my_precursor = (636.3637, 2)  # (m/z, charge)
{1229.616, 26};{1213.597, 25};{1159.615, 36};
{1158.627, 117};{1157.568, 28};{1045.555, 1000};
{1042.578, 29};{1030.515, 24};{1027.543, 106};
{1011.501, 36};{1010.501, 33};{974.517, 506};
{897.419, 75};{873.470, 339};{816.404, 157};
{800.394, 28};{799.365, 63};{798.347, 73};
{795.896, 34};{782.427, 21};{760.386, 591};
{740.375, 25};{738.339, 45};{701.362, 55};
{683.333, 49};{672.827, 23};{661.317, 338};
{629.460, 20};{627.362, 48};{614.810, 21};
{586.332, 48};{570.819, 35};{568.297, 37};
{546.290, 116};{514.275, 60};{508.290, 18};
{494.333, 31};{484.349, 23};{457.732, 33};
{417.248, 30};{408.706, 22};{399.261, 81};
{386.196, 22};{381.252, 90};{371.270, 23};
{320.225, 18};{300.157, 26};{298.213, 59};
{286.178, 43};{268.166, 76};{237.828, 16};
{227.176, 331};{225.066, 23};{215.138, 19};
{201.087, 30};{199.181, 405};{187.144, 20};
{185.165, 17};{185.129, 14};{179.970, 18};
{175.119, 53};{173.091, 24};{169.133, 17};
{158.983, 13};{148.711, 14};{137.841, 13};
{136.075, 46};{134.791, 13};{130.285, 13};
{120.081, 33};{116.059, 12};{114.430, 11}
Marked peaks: 175.119 y1 +R | 417.248 y3 +LE | 546.290 y4 +E | 661.317 y5 +N(+0.98) | 760.386 y6 +V | 873.470 y7 +L | 974.517 y8 +T | 1045.555 y9 +A | 227.176 b2 +LL | 298.213 b3 +A | 399.261 b4 +T | 1027.543 y9-H2O | 514.275 y9-H2O++ | 570.819 y10-H2O++ | 381.252 b4-H2O | 494.333 b5-H2O | 199.181 a2 | 627.362 parent-H2O++ | 173.091 AT internal | 185.129 LA internal | 187.144 TL-CO internal | 215.138 TL internal | 268.166 LAT-H2O internal | 286.178 LAT internal
ID: LLATLVN(+0.98)ELER (very high, 99%)
Chemical formula: C56H98N14O19; Error: -0.3 ppm; Organism: Ferrimicrobium acidiphilum; Observed mass: 1270.713 Da; Order taken from the database: L9-E10

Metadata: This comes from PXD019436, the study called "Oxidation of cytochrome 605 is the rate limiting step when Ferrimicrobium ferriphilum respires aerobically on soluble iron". The material is from Ferrimicrobium acidiphilum DSM 19497. Sample details: strain: DSM 19497; material: cells. Protein digestion was performed with trypsin. The spectra come from Orbitrap Fusion, and fragmentation was by HCD.